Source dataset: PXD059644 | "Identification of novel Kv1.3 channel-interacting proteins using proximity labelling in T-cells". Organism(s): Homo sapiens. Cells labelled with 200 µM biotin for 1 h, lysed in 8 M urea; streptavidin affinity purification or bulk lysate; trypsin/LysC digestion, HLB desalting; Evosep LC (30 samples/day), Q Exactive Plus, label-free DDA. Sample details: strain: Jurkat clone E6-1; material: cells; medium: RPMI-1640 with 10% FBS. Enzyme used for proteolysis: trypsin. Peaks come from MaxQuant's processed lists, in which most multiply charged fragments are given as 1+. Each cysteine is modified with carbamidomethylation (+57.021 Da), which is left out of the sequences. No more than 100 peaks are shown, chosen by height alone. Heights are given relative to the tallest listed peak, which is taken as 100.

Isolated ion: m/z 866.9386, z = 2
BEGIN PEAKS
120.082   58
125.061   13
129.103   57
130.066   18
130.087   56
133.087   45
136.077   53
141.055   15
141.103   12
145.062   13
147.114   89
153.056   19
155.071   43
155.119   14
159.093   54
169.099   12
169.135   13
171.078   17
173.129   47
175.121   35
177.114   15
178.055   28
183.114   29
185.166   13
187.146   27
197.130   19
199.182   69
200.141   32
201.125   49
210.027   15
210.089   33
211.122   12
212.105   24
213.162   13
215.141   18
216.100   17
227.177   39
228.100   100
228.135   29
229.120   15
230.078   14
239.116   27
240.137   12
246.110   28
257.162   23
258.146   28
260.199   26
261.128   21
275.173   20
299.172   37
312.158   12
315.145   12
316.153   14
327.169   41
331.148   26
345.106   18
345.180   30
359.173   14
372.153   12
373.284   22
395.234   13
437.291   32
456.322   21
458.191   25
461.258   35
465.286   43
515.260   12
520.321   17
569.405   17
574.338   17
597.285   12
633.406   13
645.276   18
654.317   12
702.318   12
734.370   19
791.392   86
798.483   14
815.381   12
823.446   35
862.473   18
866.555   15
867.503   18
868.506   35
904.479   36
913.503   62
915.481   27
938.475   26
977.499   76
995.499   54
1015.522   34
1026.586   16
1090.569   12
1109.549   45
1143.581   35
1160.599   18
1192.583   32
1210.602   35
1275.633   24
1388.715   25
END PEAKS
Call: GSTVLDQQLGCLWQK [confident]
Calculated monoisotopic mass: 1731.8614 Da
Cleavages seen: 12 of 14
Source protein: WD repeat-containing protein 1 (WDR1, O75083)
Organism: Homo sapiens
Measured neutral mass: 1731.863 Da
Termini: one end was not made by the enzyme
What each peak is: [(147.114, "y1"), (275.173, "y2"), (461.258, "y3"), (574.338, "y4"), (734.370, "y5"), (791.392, "y6"), (904.479, "y7"), (1160.599, "y9"), (1275.633, "y10"), (1388.715, "y11"), (145.062, "b2"), (246.110, "b3"), (345.180, "b4"), (129.103, "y1-H2O"), (130.087, "y1-NH3"), (257.162, "y2-H2O"), (258.146, "y2-NH3"), (1015.522, "y8-NH3"), (1143.581, "y9-NH3"), (228.100, "b3-H2O"), (327.169, "b4-H2O"), (299.172, "int(QLG)"), (331.148, "int(LGC)"), (372.153, "int(DQQ)"), (159.093, "Imm-W")]